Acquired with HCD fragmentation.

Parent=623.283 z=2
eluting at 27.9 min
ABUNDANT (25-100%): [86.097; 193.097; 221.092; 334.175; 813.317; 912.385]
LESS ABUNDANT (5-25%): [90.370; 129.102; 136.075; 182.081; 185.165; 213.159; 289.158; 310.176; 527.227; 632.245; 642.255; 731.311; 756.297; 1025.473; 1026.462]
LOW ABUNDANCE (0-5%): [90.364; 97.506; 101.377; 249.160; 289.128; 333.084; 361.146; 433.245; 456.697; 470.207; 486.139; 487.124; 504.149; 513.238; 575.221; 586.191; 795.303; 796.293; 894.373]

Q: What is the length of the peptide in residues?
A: It has 12 residues.

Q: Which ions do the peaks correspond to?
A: immonium L/I (86.097), immonium Y (136.075), internal LV-CO (185.165), a2 (193.097), internal LV (213.159), b2 (221.092), b3 (334.175), b4 (433.245), y9²⁺ (456.697), y4 (470.207), y10²⁺ (513.238), y5 (527.227), y6 (642.255), y7 (756.297), y8-H2O (795.303), y8-NH3 (796.293), y8 (813.317), y9-H2O (894.373), y9 (912.385), y10 (1025.473)

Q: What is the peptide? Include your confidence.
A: GYLVGNDGCKYG
How sure: high
Close rivals: none in contention

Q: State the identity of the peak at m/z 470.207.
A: The ion y4 gives the peak at m/z 470.207; it corresponds to the last 4 residues (CKYG), charge 1+.

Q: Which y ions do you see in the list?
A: y4, y5, y6, y7, y8, y9 and y10.

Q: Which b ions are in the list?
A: b2, b3 and b4.